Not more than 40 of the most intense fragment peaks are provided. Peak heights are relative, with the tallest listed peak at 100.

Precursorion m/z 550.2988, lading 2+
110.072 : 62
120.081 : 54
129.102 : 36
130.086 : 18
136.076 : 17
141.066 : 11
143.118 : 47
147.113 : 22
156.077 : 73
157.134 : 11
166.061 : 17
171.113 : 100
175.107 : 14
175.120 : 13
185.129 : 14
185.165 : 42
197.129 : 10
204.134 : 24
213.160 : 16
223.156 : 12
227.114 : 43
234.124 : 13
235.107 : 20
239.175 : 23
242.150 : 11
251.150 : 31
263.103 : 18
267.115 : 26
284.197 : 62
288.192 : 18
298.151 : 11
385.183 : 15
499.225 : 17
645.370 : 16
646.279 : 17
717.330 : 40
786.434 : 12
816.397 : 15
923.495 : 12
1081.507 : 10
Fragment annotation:
| m/z | ion |
|---|---|
| 171.113 | b2 |
| 156.077 | y1 |
| 284.197 | b3 |
| 110.072 | imm. H |
| 120.081 | imm. F |
| 143.118 | a2 |
| 227.114 | y2 |
| 185.165 | internal LV-28 |
| 717.330 | y7 |
| 499.225 | y5 |
| 213.160 | internal LV |
| 816.397 | y8 |
| 385.183 | y4 |
| 185.129 | internal AL |
| 298.151 | y3 |
| 157.134 | internal AL-28 |
Likeliest peptide: VALVAFNSAAH
P(correct): 0.99
Competing matches: none
Mods: none
Molecular formula: C50H78N14O14
Calculated mass: 1098.5822 Da
Explained intensity: 60%
Bond coverage: 8 of 10
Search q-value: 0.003
Cleavage: one end was not made by the enzyme
Order taken from the database: V1-A2, A5-F6

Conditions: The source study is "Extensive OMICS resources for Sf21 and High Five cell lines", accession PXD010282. Organisms in this study: Spodoptera frugiperda and Trichoplusia ni. The proteins underwent trypsin digestion. Fragment peaks have been charge-reduced to 1+ wherever their charge could be determined.